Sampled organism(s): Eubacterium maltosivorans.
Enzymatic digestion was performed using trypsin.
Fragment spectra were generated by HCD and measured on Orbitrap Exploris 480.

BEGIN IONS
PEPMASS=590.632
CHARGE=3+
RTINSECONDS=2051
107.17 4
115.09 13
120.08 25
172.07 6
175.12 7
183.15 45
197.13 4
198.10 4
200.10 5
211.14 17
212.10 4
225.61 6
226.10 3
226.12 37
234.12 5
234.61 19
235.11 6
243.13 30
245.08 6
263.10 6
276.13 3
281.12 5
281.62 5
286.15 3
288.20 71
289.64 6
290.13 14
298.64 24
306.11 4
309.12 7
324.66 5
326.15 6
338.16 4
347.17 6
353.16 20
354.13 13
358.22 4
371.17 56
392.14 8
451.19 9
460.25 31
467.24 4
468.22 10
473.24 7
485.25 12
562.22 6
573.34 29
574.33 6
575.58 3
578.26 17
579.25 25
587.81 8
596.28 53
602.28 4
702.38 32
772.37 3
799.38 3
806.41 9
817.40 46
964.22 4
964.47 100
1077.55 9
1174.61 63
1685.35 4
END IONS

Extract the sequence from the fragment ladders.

Precursor: m/z 590.632; charge: 3+; neutral mass: 1768.874 Da.

The y series goes from the C-terminus, and its starting value is water plus a proton (19.018):
y1 175.12: +156.10 = R
y2 288.20: +113.08 = L/I
y4 460.25: +172.05 = a gap (could be D + G, in either order)
y5 573.34: +113.09 = L/I
y6 702.38: +129.04 = E
y7 817.40: +115.02 = D
y8 964.47: +147.07 = F
y9 1077.55: +113.08 = L/I
y10 1174.61: +97.06 = P
What remains between the final y ion and the whole peptide (MH+)? 595.27 = a gap, not read here

In the b series, reading runs from the N-terminus and begins at a proton (1.007):
b2 200.10: +199.09 = a gap (could be A + Q, in either order)
b4 371.17: +171.07 = a gap (could be G + N, in either order)
b5 468.22: +97.05 = P
b6 596.28: +128.06 = Q
b8 806.41: +210.13 = a gap (could be L/I + P, in either order)

The steps fix [199.09][171.07]PQPLFDEL[172.05]LR, where a mass stands for residues that they leave open. Each L may be isoleucine.

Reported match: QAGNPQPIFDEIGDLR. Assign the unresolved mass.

QA accounts for the 199.09 gap (calc. 199.096).
GN accounts for the 171.07 gap (calc. 171.064).
GD accounts for the 172.05 gap (calc. 172.048).
Whole peptide: calculated 1768.874 Da, measured 1768.874.

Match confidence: near certain
Peaks accounted for:
mz,ion
964.47,y8
288.20,y2
1174.61,y10
371.17,b4
596.28,b6
817.40,y7
183.15,PI-CO internal
226.12,PQ internal
702.38,y6
460.25,y4
573.34,y5
120.08,imm(F)
579.25,b6-NH3
353.16,b4-H2O
211.14,PI internal
578.26,b6-H2O
468.22,b5
1077.55,y9
806.41,b8
451.19,b5-NH3
392.14,FDE internal
587.81,y10^2+
473.24,PIFD internal
175.12,y1
245.08,DE internal
263.10,FD internal
172.07,GN internal
200.10,b2
212.10,NP internal
602.28,PIFDE internal